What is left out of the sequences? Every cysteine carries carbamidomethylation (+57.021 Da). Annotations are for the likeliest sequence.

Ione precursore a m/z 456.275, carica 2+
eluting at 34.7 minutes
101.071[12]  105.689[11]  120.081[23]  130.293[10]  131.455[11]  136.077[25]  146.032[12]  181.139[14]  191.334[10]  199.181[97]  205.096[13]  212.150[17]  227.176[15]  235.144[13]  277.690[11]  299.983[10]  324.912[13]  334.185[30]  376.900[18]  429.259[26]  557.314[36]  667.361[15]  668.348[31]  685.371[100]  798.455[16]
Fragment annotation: y1 +R(+6.02) 181.139, y3 +TF 429.259, y4 +Q 557.314, y5 +Q 685.371, y6 +I 798.455, b2 +LI 227.176, y5-H2O 667.361, y5-NH3 668.348, y5-H2O^2+ 334.185, a2 199.181, Q immonium 101.071, F immonium 120.081
Candidates, best first:
1) LIQQTFR(+6.02) (confidence 99%)
Explained intensity: 71%
Bond coverage: 5 of 6
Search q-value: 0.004
Organism: Homo sapiens
Measured neutral mass: 910.535 Da

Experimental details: Species: Homo sapiens. Recorded for this sample: strain: MKN-45; material: cells; health: stomach cancer; fraction: fraction 7. Digestion protease: trypsin. Mass spectrometer Q Exactive, fragmentation HCD.